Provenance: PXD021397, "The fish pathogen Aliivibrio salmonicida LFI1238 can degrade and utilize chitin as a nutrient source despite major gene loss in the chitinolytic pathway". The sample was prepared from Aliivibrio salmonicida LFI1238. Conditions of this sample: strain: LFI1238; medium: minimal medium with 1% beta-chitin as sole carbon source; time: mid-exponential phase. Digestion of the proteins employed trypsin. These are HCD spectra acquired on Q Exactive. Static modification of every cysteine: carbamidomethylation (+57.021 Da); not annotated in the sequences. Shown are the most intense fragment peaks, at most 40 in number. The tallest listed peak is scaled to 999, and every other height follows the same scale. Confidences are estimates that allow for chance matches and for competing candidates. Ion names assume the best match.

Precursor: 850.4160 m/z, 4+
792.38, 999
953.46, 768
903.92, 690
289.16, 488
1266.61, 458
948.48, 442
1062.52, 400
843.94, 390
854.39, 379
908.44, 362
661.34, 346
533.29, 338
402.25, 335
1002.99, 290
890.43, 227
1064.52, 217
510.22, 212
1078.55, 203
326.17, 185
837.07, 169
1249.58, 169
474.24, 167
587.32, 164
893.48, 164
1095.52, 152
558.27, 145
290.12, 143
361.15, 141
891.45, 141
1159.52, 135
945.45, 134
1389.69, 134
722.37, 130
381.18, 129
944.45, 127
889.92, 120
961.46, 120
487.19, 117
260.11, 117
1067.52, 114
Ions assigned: 289.16: y3, 402.25: y4, 533.29: y5, 661.34: y6, 792.38: y7, 891.45: y8, 948.48: y9, 1062.52: y10, 1266.61: y12, 558.27: b4, 854.39: b14²⁺, 903.92: b15²⁺, 953.46: b16²⁺, 1002.99: b17²⁺, 1095.52: b19²⁺, 1249.58: y12-NH3, 944.45: b16-H2O²⁺, 260.11: internal MQ
Potential peptides:
* KWQDQSGQDRFTTEVVVQGFNGVMQMLGGR [near certain, 99%]
Modifications: none; Molecular formula: C146H228N44O46S2; Monoisotopic mass: 3397.6296 Da; Mass error: +1.6 ppm; Explained intensity: 64%; Protein: Single-stranded DNA-binding protein (ssb, B6EM65); Position in protein: 88-117; Organism: Aliivibrio salmonicida; Observed mass: 3397.635 Da
Probably co-isolated: AM[+15.9949]AALLSGETPLLSTGLGEVLEM[+15.9949]SK (3+, m/z 850.77): 290.12: b3, 361.15: b4, 381.18: y3, 474.24: b5, 510.22: y4, 587.32: b6, 722.37: y6, 908.44: y8, 961.46: b10, 1078.55: y10